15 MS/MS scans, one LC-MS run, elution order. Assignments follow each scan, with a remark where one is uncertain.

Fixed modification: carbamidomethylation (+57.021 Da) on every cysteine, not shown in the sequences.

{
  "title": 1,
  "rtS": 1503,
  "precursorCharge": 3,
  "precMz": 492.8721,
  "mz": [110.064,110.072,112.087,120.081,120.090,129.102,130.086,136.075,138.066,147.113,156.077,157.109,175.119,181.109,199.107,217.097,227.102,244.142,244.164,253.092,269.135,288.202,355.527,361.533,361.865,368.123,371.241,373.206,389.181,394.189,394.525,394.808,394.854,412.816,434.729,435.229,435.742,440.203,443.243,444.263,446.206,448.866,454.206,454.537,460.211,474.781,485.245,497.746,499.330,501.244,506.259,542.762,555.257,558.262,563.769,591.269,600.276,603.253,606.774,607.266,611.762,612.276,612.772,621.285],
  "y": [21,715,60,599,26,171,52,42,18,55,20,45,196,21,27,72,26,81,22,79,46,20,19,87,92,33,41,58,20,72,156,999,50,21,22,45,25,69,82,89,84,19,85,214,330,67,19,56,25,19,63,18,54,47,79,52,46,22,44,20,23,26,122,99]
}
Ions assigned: 175.12 is y1, 555.26 is y7^2, 612.77 is y8^2, 253.09 is b2, 368.12 is b3, 157.11 is y1-H2O, 244.14 is y2-H3PO4, 506.26 is y7-H3PO4^2, 563.77 is y8-H3PO4^2, 621.29 is y9-H3PO4^2, 460.21 is precursor-H3PO4^3, 110.07 is immonium H, 112.09 is immonium R-NH3, 136.08 is immonium Y
ID: HDDYYRERS(ph)R
Confidence: good, 85%
Runners-up: anything else (speculative, 15%)
Mods: phosphorylation on S9
Theoretical neutral mass: 1475.5943 Da
Backbone bonds with an ion: 3 of 9

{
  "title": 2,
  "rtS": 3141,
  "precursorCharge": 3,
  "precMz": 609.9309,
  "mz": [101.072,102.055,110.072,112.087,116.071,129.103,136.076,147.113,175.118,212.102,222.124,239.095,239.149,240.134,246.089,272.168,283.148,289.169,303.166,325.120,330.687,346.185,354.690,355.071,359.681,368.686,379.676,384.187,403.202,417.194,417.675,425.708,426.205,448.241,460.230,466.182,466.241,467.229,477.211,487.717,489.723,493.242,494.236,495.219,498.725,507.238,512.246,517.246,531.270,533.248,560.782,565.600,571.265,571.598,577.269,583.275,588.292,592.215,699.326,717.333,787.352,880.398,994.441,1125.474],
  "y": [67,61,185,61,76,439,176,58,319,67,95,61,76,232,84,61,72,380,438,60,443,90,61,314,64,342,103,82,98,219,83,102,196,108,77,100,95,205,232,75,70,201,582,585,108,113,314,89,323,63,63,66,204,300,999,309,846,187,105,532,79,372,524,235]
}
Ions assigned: 175.12 is y1, 531.27 is y5, 588.29 is y6, 717.33 is y7, 880.40 is y8, 994.44 is y9, 1125.47 is y10, 417.68 is b7^2, 417.19 is y4-NH3, 571.27 is y6-NH3, 699.33 is y7-H2O, 787.35 is y15-H3PO4^2, 283.15 is b3-H3PO4, 303.17 is b6-H3PO4^2, 368.69 is b7-H3PO4^2, 425.71 is b8-H3PO4^2, 466.18 is b8-NH3^2, 507.24 is b9-H3PO4^2, 577.27 is precursor-H3PO4^3, 212.10 is int(GPG), 246.09 is int(MN), 102.06 is immonium E, 110.07 is immonium H, 112.09 is immonium R-NH3, 136.08 is immonium Y
ID: RGS(ph)KGHMNYEGPGMAR
Confidence: firm, 99%
Mods: phosphorylation on S3
Theoretical neutral mass: 1826.7706 Da
Backbone bonds with an ion: 7 of 15

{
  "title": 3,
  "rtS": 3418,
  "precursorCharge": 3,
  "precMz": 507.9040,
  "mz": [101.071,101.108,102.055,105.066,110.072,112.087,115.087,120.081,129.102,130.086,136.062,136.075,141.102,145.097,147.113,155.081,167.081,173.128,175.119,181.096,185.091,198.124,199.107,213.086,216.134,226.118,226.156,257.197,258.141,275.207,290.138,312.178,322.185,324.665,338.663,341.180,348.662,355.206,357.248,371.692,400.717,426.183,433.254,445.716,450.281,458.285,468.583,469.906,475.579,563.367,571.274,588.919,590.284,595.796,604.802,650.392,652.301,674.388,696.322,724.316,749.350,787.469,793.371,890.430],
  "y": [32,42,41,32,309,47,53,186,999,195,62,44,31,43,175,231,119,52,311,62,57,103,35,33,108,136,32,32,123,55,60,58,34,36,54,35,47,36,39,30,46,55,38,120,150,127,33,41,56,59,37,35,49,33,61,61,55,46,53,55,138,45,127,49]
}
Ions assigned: 147.11 is y1, 450.28 is y3, 563.37 is y4, 650.39 is y5, 216.13 is b2, 590.28 is b6, 129.10 is y1-H2O, 130.09 is y1-NH3, 433.25 is y3-NH3, 604.80 is y11-H3PO4^2, 198.12 is b2-H2O, 199.11 is b2-NH3, 101.11 is immonium K, 102.06 is immonium E, 112.09 is immonium R-NH3, 120.08 is immonium F
ID: SKSETGDS(ph)SIFRK
Confidence: tentative, 55%
Runners-up: SKS(ph)ETGDSSIFRK (speculative, 20%); SKSET(ph)GDSSIFRK (speculative, 15%)
The doubt is over which residue is modified.

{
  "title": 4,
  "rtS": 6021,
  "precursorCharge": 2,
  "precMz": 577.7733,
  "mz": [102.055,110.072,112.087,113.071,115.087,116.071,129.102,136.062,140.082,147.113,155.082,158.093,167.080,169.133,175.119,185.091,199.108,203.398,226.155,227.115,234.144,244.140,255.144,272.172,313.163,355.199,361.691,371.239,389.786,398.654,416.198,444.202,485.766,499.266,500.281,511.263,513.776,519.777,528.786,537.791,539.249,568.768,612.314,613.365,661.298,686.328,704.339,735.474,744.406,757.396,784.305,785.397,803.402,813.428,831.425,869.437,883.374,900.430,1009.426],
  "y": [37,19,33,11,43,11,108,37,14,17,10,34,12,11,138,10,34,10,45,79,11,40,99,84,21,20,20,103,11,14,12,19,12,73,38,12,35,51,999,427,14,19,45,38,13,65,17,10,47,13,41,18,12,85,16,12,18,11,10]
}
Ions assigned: 175.12 is y1, 272.17 is y2, 371.24 is y3, 500.28 is y4, 613.37 is y5, 744.41 is y6, 244.14 is b2, 784.31 is b6, 883.37 is b7, 158.09 is y1-NH3, 255.14 is y2-NH3, 813.43 is y7-H3PO4, 227.12 is b2-NH3, 313.16 is b3-H3PO4, 444.20 is b4-H3PO4, 686.33 is b6-H3PO4, 785.40 is b7-H3PO4, 528.79 is precursor-H3PO4^2, 568.77 is precursor-H2O^2, 102.06 is immonium E, 112.09 is immonium R-NH3
ID: SRS(ph)MLEVPR
Confidence: firm, 98%
Mods: phosphorylation on S3
Theoretical neutral mass: 1153.5315 Da
Backbone bonds with an ion: 7 of 8

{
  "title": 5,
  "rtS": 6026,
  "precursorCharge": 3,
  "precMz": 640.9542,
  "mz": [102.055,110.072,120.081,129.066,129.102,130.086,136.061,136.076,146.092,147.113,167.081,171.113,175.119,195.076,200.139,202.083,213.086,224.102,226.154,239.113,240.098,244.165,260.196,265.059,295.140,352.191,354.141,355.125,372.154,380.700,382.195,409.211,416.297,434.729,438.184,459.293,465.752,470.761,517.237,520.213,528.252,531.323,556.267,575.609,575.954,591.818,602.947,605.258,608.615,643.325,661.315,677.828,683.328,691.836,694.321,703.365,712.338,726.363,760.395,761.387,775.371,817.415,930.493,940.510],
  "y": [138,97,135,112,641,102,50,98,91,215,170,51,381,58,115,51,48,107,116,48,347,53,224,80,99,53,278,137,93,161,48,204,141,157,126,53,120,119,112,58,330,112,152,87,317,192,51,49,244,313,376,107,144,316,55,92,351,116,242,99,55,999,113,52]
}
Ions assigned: no ion series assigned
ID: no confident match

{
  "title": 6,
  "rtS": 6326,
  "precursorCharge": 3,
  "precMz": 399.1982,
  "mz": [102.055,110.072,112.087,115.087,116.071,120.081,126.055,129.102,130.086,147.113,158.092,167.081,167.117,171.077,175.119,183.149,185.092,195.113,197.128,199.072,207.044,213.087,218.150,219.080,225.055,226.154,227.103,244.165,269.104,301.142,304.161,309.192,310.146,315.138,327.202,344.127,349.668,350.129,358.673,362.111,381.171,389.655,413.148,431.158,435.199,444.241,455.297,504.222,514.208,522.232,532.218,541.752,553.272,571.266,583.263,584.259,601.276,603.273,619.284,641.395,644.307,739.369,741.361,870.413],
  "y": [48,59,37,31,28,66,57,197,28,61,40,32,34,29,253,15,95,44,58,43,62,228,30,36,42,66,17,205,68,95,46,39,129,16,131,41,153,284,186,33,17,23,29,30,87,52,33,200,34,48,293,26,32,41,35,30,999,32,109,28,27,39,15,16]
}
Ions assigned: 147.11 is y1, 244.17 is y2, 553.27 is y4, 739.37 is y6, 870.41 is y7, 541.75 is y9^2, 129.10 is y1-H2O, 130.09 is y1-NH3, 226.15 is y2-H2O, 327.20 is y3-H3PO4, 455.30 is y4-H3PO4, 641.40 is y6-H3PO4, 444.24 is y8-H3PO4^2, 183.15 is a2
ID: LPDMSVKT(ph)PK
Confidence: good, 90%
Mods: phosphorylation on T8
Theoretical neutral mass: 1194.5720 Da
Backbone bonds with an ion: 6 of 9

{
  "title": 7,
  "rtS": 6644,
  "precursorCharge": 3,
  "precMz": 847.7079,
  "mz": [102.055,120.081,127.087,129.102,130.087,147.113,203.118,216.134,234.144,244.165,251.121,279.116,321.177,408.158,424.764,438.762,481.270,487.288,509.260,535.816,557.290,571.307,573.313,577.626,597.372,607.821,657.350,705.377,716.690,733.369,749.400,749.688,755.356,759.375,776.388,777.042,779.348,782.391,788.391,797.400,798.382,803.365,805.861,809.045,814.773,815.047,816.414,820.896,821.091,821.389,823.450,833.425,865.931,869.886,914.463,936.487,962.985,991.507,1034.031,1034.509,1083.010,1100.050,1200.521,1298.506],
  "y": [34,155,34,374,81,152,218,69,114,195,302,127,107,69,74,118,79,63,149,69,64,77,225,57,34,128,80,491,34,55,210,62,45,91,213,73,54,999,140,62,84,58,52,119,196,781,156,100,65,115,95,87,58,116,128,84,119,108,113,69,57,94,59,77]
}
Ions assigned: 147.11 is y1, 234.14 is y2, 321.18 is y3, 509.26 is y5, 705.38 is y7, 833.43 is y8, 481.27 is y9^2, 573.31 is y11^2, 798.38 is y15^2, 279.12 is b2, 408.16 is b3, 779.35 is b6, 129.10 is y1-H2O, 130.09 is y1-NH3, 216.13 is y2-H2O, 816.41 is y8-NH3, 607.82 is y12-H3PO4^2, 657.35 is y13-H3PO4^2, 749.40 is y15-H3PO4^2, 1083.01 is y20-H3PO4^2, 1298.51 is b11-H3PO4, 805.86 is b14-H3PO4^2, 869.89 is b15-H3PO4^2, 251.12 is a2, 815.05 is precursor-H3PO4^3, 102.06 is immonium E, 120.08 is immonium F
ID: FMEQSRS(ph)PSVS(ph)PSKQPVSTSSK
Confidence: good, 90%
Mods: phosphorylation on S7 and phosphorylation on S11
Theoretical neutral mass: 2540.1019 Da
Backbone bonds with an ion: 12 of 21

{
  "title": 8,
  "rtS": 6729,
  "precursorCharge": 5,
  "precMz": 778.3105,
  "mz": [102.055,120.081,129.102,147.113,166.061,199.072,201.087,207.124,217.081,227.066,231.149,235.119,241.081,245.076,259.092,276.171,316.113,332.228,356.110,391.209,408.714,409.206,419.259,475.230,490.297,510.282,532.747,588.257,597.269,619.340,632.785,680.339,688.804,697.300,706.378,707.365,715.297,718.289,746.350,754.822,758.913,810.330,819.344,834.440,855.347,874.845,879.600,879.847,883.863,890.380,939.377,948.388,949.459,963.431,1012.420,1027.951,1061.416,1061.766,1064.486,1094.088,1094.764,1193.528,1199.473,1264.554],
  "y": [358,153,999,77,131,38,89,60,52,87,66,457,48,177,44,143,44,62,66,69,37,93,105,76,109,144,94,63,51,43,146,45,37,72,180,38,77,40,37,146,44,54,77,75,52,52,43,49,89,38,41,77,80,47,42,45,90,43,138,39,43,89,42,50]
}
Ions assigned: 147.11 is y1, 332.23 is y3, 419.26 is y4, 490.30 is y5, 619.34 is y6, 706.38 is y7, 834.44 is y8, 949.46 is y9, 475.23 is y9^2, 1064.49 is y10, 532.75 is y10^2, 1193.53 is y11, 597.27 is y11^2, 1264.55 is y12, 632.79 is y12^2, 697.30 is y13^2, 754.82 is y14^2, 819.34 is y15^2, 883.86 is y16^2, 948.39 is y17^2, 276.17 is b2, 510.28 is b4, 874.85 is b14^2, 939.38 is b15^2, 1061.42 is b17^2, 129.10 is y1-H2O, 408.71 is y8-H2O^2, 409.21 is y8-NH3^2, 588.26 is y11-H2O^2, 688.80 is y13-NH3^2, 810.33 is y15-H2O^2, 890.38 is b15-H3PO4^2, 1012.42 is b17-H3PO4^2, 199.07 is int(SE-H2O), 201.09 is int(EA), 207.12 is int(PH-CO), 217.08 is int(SE), 227.07 is int(ED-H2O), 235.12 is int(PH), 241.08 is int(EE-H2O), 245.08 is int(ED), 259.09 is int(EE), 316.11 is int(DEA), 102.06 is immonium E, 120.08 is immonium F
ID: FKPHPSNM(ox)MS(ph)KLS(ph)SEDEEEDEAEDDQSEASGKK
Confidence: speculative, 20%
Runners-up: FKPHPS(ph)NM(ox)MS(ph)KLSSEDEEEDEAEDDQSEASGKK (speculative, 15%); FKPHPS(ph)NM(ox)MSKLS(ph)SEDEEEDEAEDDQSEASGKK (speculative, 15%); FKPHPSNM(ox)MS(ph)KLSS(ph)EDEEEDEAEDDQSEASGKK (speculative, 10%); anything else (tentative, 40%)
The doubt is over which residue is modified.

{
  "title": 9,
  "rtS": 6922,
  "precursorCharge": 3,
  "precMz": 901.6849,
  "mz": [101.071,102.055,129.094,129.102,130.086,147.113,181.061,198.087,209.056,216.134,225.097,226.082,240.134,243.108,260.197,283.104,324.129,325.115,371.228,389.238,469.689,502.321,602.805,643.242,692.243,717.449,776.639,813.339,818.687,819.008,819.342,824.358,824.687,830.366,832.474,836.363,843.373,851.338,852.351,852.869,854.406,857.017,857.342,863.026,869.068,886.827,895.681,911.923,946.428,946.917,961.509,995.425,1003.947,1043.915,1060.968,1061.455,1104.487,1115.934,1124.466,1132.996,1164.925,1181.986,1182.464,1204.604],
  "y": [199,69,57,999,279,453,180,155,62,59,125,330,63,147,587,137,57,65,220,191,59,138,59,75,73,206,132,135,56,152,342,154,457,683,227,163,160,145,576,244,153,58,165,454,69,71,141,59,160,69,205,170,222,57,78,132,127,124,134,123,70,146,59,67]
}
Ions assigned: 147.11 is y1, 260.20 is y2, 389.24 is y3, 502.32 is y4, 717.45 is y6, 832.47 is y7, 961.51 is y8, 1204.60 is y10, 602.81 is y10^2, 243.11 is b2, 129.10 is y1-H2O, 130.09 is y1-NH3, 371.23 is y3-H2O, 854.41 is y14-H3PO4^2, 911.92 is y15-H3PO4^2, 995.43 is y16-H3PO4^2, 1181.99 is y20-H3PO4^2, 225.10 is b2-H2O, 226.08 is b2-NH3, 283.10 is b3-NH3, 101.07 is a1, 895.68 is precursor-H2O^3, 102.06 is immonium E
ID: QNGSNDS(ph)DRYS(ph)DNEEDSKIELK
Confidence: good, 95%
Mods: phosphorylation on S7 and phosphorylation on S11
Theoretical neutral mass: 2702.0382 Da
Backbone bonds with an ion: 9 of 21

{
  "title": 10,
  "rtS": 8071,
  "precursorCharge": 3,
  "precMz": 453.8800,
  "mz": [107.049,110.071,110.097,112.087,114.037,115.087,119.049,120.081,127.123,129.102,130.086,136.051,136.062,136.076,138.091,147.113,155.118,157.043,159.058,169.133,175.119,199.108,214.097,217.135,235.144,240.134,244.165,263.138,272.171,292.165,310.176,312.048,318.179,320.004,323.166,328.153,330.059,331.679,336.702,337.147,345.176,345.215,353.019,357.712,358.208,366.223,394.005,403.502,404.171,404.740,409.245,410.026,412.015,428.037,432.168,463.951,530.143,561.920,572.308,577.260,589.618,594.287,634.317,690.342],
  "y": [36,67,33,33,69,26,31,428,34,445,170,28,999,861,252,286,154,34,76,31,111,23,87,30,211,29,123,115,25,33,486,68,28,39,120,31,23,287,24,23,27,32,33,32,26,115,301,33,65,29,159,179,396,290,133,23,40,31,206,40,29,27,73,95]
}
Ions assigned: 147.11 is y1, 310.18 is y2, 409.25 is y3, 572.31 is y4, 345.18 is b3, 129.10 is y1-H2O, 130.09 is y1-NH3, 292.17 is y2-H2O, 240.13 is b2-H2O, 328.15 is b3-NH3, 577.26 is b5-H3PO4, 690.34 is b6-H3PO4, 136.08 is immonium Y
ID: KESYS(ph)IYVYK
Confidence: good, 95%
Mods: phosphorylation on S5
Theoretical neutral mass: 1358.6159 Da
Backbone bonds with an ion: 5 of 9

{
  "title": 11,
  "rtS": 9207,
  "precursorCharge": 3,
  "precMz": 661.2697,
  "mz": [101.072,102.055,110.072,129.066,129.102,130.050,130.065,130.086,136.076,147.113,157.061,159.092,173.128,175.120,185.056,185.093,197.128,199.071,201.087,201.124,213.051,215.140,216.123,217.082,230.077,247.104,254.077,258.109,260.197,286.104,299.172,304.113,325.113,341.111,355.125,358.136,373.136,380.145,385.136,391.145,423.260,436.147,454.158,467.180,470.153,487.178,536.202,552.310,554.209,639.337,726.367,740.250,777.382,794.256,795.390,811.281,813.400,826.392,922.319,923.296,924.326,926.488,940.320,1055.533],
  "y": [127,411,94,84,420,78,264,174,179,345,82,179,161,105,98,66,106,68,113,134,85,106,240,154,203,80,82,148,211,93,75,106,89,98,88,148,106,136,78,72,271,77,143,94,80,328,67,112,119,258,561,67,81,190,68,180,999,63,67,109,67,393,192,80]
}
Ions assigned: 147.11 is y1, 260.20 is y2, 423.26 is y3, 639.34 is y5, 726.37 is y6, 813.40 is y7, 926.49 is y8, 1055.53 is y9, 230.08 is b2, 358.14 is b3, 487.18 is b4, 129.10 is y1-H2O, 130.09 is y1-NH3, 795.39 is y7-H2O, 213.05 is b2-NH3, 341.11 is b3-NH3, 470.15 is b4-NH3, 173.13 is int(LS-CO), 199.07 is int(ES-H2O), 201.09 is int(AE), 201.12 is int(LS), 217.08 is int(ES), 258.11 is int(QE), 286.10 is int(SSE-H2O), 304.11 is int(SSE), 380.15 is int(SEY), 391.15 is int(SSSE), 467.18 is int(SSEY), 101.07 is immonium Q, 102.06 is immonium E, 136.08 is immonium Y
ID: DNQESS(ph)DAELSSSEYIK
Confidence: fair, 65%
Runners-up: DNQES(ph)SDAELSSSEYIK (speculative, 35%)
The doubt is over which residue is modified.

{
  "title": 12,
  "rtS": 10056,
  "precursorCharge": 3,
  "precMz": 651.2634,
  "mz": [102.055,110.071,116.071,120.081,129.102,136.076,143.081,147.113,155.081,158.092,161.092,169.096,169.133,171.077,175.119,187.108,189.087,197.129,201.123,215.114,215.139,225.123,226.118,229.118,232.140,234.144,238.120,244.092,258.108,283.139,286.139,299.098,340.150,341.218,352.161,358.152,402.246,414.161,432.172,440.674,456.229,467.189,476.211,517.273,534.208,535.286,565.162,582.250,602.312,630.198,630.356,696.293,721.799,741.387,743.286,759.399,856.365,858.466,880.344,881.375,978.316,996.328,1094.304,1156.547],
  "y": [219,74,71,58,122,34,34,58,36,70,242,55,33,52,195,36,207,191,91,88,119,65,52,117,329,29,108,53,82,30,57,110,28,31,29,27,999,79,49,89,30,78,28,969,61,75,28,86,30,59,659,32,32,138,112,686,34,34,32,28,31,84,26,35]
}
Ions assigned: 175.12 is y1, 232.14 is y2, 402.25 is y4, 517.27 is y5, 630.36 is y6, 759.40 is y7, 858.47 is y8, 189.09 is b2, 1094.30 is b10, 158.09 is y1-NH3, 215.11 is y2-NH3, 741.39 is y7-H2O, 171.08 is b2-H2O, 258.11 is b3-H2O, 432.17 is b5-H3PO4, 996.33 is b10-H3PO4, 161.09 is a2, 169.10 is int(PA), 201.12 is int(VE-CO), 229.12 is int(VE), 283.14 is int(PAN), 286.14 is int(IDG), 565.16 is int(PANS(ph)D), 102.06 is immonium E
ID: TSSSS(ph)PANS(ph)DVEIDGIGR
Confidence: fair, 65%
Runners-up: TSSS(ph)SPANS(ph)DVEIDGIGR (speculative, 15%); TSS(ph)SSPANS(ph)DVEIDGIGR (speculative, 15%)
The doubt is over which residue is modified.

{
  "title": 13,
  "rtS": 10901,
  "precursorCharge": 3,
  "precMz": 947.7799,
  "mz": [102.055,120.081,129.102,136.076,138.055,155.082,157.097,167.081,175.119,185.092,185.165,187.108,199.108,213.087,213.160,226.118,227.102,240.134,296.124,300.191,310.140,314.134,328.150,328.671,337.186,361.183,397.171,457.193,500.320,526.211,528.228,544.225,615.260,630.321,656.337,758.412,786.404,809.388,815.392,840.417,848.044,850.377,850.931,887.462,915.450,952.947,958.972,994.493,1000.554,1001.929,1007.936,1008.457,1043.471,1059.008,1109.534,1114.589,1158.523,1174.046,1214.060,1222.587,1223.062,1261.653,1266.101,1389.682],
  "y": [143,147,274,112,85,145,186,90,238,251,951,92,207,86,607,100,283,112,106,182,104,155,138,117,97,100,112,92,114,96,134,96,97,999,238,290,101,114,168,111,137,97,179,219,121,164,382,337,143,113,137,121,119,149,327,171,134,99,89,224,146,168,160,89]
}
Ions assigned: 175.12 is y1, 361.18 is y3, 630.32 is y6, 758.41 is y7, 887.46 is y8, 1000.55 is y9, 1114.59 is y10, 1261.65 is y11, 1158.52 is y20^2, 1223.06 is y21^2, 848.04 is y22^3, 213.16 is b2, 300.19 is b3, 1043.47 is b10, 786.40 is y14-H3PO4^2, 850.93 is y15-H3PO4^2, 915.45 is y16-H3PO4^2, 958.97 is y17-H3PO4^2, 994.49 is y18-H3PO4^2, 1059.01 is y19-H3PO4^2, 1109.53 is y20-H3PO4^2, 1174.05 is y21-H3PO4^2, 1214.06 is y21-H2O^2, 1222.59 is y22-H3PO4^2, 1266.10 is y23-H3PO4^2, 185.17 is a2, 157.10 is int(SP-CO), 167.08 is int(SP-H2O), 185.09 is int(SP), 187.11 is int(VS), 199.11 is int(PE-CO), 227.10 is int(PE), 296.12 is int(SPE-H2O), 310.14 is int(PET-H2O), 314.13 is int(SPE), 328.15 is int(PET), 457.19 is int(PETE), 528.23 is int(PETEA), 615.26 is int(PETEAS), 102.06 is immonium E, 120.08 is immonium F
ID: LVSPETEASEES(ph)LQFNLEKPATGER
Confidence: good, 95%
Mods: phosphorylation on S12
Theoretical neutral mass: 2840.3117 Da
Backbone bonds with an ion: 13 of 24

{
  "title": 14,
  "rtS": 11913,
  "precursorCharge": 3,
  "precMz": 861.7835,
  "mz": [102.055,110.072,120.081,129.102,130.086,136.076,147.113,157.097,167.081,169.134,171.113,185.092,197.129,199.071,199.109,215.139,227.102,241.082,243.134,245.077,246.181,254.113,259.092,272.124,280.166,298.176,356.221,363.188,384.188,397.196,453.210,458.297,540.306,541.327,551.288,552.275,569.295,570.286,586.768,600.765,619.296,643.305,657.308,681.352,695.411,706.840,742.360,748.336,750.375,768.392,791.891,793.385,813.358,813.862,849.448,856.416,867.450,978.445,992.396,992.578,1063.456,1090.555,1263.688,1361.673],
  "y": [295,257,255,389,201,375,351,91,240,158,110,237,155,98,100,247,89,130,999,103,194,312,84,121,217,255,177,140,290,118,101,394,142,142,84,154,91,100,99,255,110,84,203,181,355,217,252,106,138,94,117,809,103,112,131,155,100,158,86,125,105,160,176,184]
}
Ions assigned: 147.11 is y1, 458.30 is y4, 793.39 is y7, 397.20 is y7^2, 1090.56 is y10, 1361.67 is y13, 243.13 is b2, 356.22 is b3, 129.10 is y1-H2O, 130.09 is y1-NH3, 695.41 is y7-H3PO4, 992.58 is y10-H3PO4, 540.31 is y11-H3PO4^2, 1263.69 is y13-H3PO4, 215.14 is a2, 254.11 is int(PSS-H2O), 272.12 is int(PSS), 280.17 is int(PVT-H2O), 298.18 is int(PVT), 384.19 is int(PTGQ), 569.30 is int(PSSPSI), 570.29 is int(PTGQSV), 102.06 is immonium E
ID: IEIPVTPTGQSVPSSPSIPGT(ph)PTLK
Confidence: good, 90%
Mods: phosphorylation on T21
Theoretical neutral mass: 2582.3245 Da
Backbone bonds with an ion: 7 of 24

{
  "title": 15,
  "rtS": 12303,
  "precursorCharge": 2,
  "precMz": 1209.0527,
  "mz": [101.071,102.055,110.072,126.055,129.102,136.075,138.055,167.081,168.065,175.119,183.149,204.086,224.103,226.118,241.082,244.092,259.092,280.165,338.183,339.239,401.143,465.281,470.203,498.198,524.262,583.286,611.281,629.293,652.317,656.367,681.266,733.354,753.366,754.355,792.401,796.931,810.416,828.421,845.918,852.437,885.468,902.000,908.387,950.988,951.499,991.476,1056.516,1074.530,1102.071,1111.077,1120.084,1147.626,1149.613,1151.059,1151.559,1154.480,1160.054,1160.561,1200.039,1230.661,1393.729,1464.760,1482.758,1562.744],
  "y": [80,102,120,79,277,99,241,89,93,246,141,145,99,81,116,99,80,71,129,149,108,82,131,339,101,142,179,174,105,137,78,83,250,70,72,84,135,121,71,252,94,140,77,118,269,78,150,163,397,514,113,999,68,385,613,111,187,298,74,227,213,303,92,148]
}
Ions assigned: 175.12 is y1, 338.18 is y2, 524.26 is y3, 652.32 is y4, 753.37 is y5, 852.44 is y6, 951.50 is y7, 1147.63 is y9, 1562.74 is y12, 845.92 is y13^2, 950.99 is y15^2, 1230.66 is y10-H3PO4, 1393.73 is y11-H3PO4, 1464.76 is y12-H3PO4, 796.93 is y13-H3PO4^2, 902.00 is y15-H3PO4^2, 629.29 is b6-H3PO4, 828.42 is b8-H3PO4, 908.39 is b8-H2O, 991.48 is b9-H3PO4, 102.06 is a1, 1160.05 is precursor-H3PO4^2, 1200.04 is precursor-H2O^2, 339.24 is int(PLK), 754.36 is int(PLKAYT(ph)), 101.07 is immonium Q, 136.08 is immonium Y, 1160.56 is precursor-H3PO4^2 isotope
ID: EYGS(ph)PLKAYT(ph)PVVVTQWYR
Confidence: firm, 99%
Mods: phosphorylation on S4 and phosphorylation on T10
Theoretical neutral mass: 2416.0906 Da
Backbone bonds with an ion: 11 of 18

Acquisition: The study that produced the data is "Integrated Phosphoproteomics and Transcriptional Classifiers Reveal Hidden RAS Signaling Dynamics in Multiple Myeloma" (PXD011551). This sample is of Homo sapiens origin. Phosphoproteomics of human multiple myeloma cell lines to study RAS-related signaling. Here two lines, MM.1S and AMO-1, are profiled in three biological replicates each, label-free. Protein digestion was performed with trypsin. MS instrument: Q Exactive Plus | fragmentation: HCD.